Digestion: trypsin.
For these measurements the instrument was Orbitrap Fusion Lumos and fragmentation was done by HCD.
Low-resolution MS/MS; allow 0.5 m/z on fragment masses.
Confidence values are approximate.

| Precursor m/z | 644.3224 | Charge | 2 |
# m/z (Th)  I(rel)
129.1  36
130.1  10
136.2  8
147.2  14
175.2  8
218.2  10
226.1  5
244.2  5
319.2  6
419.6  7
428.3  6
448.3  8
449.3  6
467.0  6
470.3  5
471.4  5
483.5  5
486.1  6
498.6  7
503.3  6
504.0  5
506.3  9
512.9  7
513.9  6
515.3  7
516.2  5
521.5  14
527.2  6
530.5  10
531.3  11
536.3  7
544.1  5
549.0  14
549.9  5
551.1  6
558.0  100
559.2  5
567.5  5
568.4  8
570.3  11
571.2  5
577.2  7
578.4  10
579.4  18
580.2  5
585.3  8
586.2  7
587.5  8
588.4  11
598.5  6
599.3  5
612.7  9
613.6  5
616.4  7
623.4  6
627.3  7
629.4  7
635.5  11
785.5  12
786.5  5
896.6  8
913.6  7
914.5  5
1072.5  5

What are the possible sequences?
MDKQSLHETAK [0.99]

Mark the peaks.
mz,ion
129.1,y1-H2O
147.2,y1
218.2,y2
319.2,y3
448.3,y4
503.3,b4
521.5,y9²⁺
568.4,y5-NH3
585.3,y5
635.5,precursor-H2O²⁺
785.5,y7
786.5,y7 13C
913.6,y8
914.5,y8 13C

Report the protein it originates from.
Uncharacterized protein YbdF (ybdF, P0AAT3), residues 1 to 11.